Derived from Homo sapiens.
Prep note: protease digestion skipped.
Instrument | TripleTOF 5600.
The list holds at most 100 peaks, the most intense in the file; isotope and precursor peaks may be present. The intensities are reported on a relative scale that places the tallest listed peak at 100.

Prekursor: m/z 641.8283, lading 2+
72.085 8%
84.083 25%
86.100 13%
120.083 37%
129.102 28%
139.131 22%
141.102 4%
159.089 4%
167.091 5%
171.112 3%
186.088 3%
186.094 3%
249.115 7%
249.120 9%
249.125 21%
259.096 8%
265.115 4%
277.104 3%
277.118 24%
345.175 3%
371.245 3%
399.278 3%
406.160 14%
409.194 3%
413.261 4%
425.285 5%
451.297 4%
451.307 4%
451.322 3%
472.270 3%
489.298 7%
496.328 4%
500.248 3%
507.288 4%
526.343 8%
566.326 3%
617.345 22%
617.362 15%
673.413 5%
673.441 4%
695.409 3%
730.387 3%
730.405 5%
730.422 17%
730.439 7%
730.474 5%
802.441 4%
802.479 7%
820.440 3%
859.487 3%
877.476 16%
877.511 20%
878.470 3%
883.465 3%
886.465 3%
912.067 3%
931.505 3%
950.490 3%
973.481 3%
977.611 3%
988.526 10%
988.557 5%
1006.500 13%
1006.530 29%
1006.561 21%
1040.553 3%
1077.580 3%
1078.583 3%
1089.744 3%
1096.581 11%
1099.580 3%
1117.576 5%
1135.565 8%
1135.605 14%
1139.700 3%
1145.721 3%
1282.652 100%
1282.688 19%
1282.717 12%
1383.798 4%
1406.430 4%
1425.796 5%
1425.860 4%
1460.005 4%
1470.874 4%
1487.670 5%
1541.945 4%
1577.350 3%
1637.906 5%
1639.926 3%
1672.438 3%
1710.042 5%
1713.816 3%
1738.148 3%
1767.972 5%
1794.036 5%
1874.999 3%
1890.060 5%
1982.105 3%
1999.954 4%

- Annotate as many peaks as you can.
  y3 +RKW (489.298); y4 +Q (617.345); y5 +L (730.439); y6 +F (877.511); y7 +E (1006.561); y8 +E (1135.605); b2 +FE (277.118); b3 +E (406.160); b7 (950.490); y3-NH3 (472.270); y7-H2O (988.526); y8-H2O (1117.576); a2 (249.125); imm. L/I (86.100); imm. F (120.083); imm. W (159.089)

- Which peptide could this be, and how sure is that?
  FEEFLQRKW
Est. probability: 0.99